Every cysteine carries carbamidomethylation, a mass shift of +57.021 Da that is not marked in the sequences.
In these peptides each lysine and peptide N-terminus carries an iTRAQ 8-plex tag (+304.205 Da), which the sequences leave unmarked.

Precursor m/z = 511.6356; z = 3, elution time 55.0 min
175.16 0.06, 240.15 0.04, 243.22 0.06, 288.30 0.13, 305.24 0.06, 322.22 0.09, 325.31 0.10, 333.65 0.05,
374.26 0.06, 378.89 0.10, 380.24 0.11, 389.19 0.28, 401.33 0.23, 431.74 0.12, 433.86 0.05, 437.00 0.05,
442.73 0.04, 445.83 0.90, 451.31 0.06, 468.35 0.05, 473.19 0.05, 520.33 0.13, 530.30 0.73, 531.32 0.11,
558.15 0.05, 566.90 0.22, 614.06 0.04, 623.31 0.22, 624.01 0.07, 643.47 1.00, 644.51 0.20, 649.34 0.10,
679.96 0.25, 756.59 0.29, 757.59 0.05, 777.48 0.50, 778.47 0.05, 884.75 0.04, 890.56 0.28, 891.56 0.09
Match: SQEQILEILR
Confidence in the match: almost certain
Lower-ranked matches: none in contention
Elemental formula: C60[13C]7H117N18[15N]O21
Calculated mass: 1531.8877 Da
Intensity explained: 84%
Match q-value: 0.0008
Precursor neutral mass: 1531.885 Da
Peak assignments: y1 = 175.16; y2 = 288.30; y5++ = 322.22; b3++ = 325.31; y6++ = 378.89; y3 = 401.33; y7-H2O++ = 433.86; b5-H2O++ = 437.00; y7++ = 442.73; b5++ = 445.83; b2 = 520.33; y4 = 530.30; y4 iso1 = 531.32; b7++ = 566.90; b8++ = 623.31; y5 = 643.47; y5 iso1 = 644.51; b3 = 649.34; b9++ = 679.96; y6 = 756.59; y6 iso1 = 757.59; b4 = 777.48; b4 iso1 = 778.47; b5 = 890.56; b5 iso1 = 891.56

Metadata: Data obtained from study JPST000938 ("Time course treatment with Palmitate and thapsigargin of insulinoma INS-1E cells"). The biological source of the sample is Rattus rattus. Sample conditions: material: INS-1E insulinoma cells; strain: INS-1E. Digestion protease: trypsin. The instrument in this experiment was LTQ Orbitrap Velos; ions were fragmented by CID. Expect fragment mass errors of up to 0.5 m/z.